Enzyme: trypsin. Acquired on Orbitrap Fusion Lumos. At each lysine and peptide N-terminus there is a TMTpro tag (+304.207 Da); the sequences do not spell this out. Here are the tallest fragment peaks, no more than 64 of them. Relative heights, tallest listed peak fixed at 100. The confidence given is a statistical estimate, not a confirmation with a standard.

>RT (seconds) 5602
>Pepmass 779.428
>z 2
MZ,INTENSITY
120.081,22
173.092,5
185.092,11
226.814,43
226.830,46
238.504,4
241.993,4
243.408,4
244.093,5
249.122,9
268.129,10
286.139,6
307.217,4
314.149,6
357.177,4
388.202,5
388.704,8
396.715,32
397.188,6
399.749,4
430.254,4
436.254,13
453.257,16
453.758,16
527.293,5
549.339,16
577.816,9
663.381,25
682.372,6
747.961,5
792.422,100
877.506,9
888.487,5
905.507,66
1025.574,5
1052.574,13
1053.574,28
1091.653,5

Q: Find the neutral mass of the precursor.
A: 1556.841 Da. Working: subtract the proton mass 1.00728 from the m/z, then multiply by 2.

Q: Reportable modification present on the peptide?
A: No, there is none to report.

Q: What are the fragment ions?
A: {"b1 +M": 436.254, "b2 +L": 549.339, "b3 +N": 663.381, "b4 +E": 792.422, "b5 +L": 905.507, "b6 +F": 1052.574, "b5-NH3": 888.487, "a5": 877.506, "int TA": 173.092, "int NE": 244.093, "int FT": 249.122, "int LNE": 357.177, "immonium F": 120.081}

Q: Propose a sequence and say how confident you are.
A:
#1 MLNELFTTTAI | confident, 99%

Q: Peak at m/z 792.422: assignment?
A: m/z 792.422, ion b4, the first 4 residues (MLNE), charge 1+.